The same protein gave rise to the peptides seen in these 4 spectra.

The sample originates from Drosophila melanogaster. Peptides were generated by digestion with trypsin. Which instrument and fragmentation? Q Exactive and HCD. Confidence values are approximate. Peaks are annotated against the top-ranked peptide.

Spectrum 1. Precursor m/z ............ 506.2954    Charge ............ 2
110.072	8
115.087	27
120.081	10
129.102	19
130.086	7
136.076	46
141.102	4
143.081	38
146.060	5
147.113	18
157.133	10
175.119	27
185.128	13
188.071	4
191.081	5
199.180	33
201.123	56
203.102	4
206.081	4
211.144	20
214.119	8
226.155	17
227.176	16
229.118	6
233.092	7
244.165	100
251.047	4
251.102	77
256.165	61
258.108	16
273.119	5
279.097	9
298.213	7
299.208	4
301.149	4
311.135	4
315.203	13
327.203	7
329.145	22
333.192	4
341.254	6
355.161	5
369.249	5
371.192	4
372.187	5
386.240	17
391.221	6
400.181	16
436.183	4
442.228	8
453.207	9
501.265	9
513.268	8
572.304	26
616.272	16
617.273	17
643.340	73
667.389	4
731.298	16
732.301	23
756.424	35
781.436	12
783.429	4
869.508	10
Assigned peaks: 147.11 [y1] | 244.17 [y2] | 315.20 [y3] | 386.24 [y4] | 501.27 [y5] | 572.30 [y6] | 643.34 [y7] | 756.42 [y8] | 869.51 [y9] | 143.08 [b2] | 256.17 [b3] | 369.25 [b4] | 129.10 [y1-H2O] | 130.09 [y1-NH3] | 226.16 [y2-H2O] | 115.09 [a2] | 341.25 [a4] | 157.13 [int(AL-CO)] | 185.13 [int(AL)] | 199.18 [int(LL-CO)] | 227.18 [int(LL)] | 258.11 [int(AAD)] | 298.21 [int(ALL)] | 329.15 [int(AADA)] | 355.16 [int(DAAP)] | 371.19 [int(LAAD)]
Proposed peptide: AALLAADAAPK, probability 0.99

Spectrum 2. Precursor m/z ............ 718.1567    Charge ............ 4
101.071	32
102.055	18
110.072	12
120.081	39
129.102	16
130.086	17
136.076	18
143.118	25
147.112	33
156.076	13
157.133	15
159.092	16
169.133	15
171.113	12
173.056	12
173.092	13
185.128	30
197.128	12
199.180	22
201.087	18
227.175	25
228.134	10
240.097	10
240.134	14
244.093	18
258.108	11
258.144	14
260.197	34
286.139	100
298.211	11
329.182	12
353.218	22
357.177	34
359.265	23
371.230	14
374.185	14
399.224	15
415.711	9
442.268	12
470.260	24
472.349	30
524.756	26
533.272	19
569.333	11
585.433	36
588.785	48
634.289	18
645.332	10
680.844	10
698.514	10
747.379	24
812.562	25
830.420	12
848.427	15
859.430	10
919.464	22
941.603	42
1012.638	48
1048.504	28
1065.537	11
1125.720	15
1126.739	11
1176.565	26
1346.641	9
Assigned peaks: 147.11 [y1] | 260.20 [y2] | 359.27 [y3] | 472.35 [y4] | 585.43 [y5] | 698.51 [y6] | 812.56 [y7] | 941.60 [y8] | 1012.64 [y9] | 1125.72 [y10] | 173.06 [b2] | 286.14 [b3] | 399.22 [b4] | 470.26 [b5] | 569.33 [b6] | 129.10 [y1-H2O] | 130.09 [y1-NH3] | 258.14 [a3] | 371.23 [a4] | 442.27 [a5] | 298.21 [int(LIA)] | 353.22 [int(VPVG)] | 357.18 [int(ENI)] | 634.29 [int(PVGNHE)] | 101.07 [Q immonium] | 102.06 [E immonium] | 110.07 [H immonium]
Proposed peptide: GDLIAVPVGNHEITAEQLAENILLVIK, probability 0.99

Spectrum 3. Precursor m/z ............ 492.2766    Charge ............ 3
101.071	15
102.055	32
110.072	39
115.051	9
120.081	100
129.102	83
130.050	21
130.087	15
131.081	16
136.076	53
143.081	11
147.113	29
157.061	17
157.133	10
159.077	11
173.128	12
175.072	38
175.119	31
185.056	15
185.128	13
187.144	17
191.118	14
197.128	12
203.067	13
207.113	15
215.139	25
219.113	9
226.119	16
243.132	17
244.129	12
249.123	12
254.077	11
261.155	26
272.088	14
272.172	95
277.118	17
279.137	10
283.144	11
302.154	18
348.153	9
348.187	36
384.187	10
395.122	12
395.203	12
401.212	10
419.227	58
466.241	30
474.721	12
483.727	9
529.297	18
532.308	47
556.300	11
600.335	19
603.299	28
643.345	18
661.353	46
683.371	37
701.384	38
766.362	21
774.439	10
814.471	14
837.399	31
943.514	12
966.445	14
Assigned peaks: 147.11 [y1] | 261.16 [y2] | 131.08 [y2^2+] | 348.19 [y3] | 419.23 [y4] | 532.31 [y5] | 661.35 [y6] | 774.44 [y7] | 529.30 [b5] | 600.34 [b6] | 701.38 [b7] | 814.47 [b8] | 943.51 [b9] | 129.10 [y1-H2O] | 130.09 [y1-NH3] | 244.13 [y2-NH3] | 401.21 [y4-H2O] | 643.35 [y6-H2O] | 683.37 [b7-H2O] | 102.06 [E immonium]
Proposed peptide: KLATDATLELASNK, probability 0.99

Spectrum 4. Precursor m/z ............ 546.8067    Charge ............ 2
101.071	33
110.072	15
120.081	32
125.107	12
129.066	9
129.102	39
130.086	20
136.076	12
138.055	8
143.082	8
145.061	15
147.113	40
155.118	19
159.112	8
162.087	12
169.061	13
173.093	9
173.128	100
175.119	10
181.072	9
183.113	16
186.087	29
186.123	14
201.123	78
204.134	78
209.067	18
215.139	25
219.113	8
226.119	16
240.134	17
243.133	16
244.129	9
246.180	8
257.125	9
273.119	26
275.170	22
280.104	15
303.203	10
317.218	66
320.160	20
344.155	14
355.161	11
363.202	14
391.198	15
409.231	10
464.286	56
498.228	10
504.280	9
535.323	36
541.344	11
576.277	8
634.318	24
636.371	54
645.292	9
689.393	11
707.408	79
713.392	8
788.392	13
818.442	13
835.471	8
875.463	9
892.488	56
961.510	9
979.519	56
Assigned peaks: 147.11 [y1] | 204.13 [y2] | 317.22 [y3] | 464.29 [y4] | 535.32 [y5] | 636.37 [y6] | 707.41 [y7] | 835.47 [y8] | 892.49 [y9] | 979.52 [y10] | 201.12 [b2] | 129.10 [y1-H2O] | 130.09 [y1-NH3] | 186.12 [y2-H2O] | 689.39 [y7-H2O] | 818.44 [y8-NH3] | 409.23 [y8-H2O^2+] | 875.46 [y9-NH3] | 961.51 [y10-H2O] | 183.11 [b2-H2O] | 240.13 [b3-H2O] | 173.13 [a2] | 145.06 [int(SG)] | 173.09 [int(AT)] | 186.09 [int(GQ)] | 219.11 [int(AF)] | 226.12 [int(ATA-H2O)] | 244.13 [int(ATA)] | 257.13 [int(GQA)] | 273.12 [int(SGQ)] | 320.16 [int(TAF)] | 344.16 [int(SGQA)] | 391.20 [int(ATAF)] | 101.07 [Q immonium] | 120.08 [F immonium]
Proposed peptide: LSGQATAFLGK, probability 0.99

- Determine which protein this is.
  Ribosomal L1 domain-containing protein CG13096 (CG13096, Q9VLK2).

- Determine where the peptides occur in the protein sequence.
  KLATDATLELASNK (33-46), LSGQATAFLGK (404-414), GDLIAVPVGNHEITAEQLAENILLVIK (454-480), AALLAADAAPK (573-583).

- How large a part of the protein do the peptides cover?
  Residues covered: 63; residues in the protein: 681; coverage: 9%.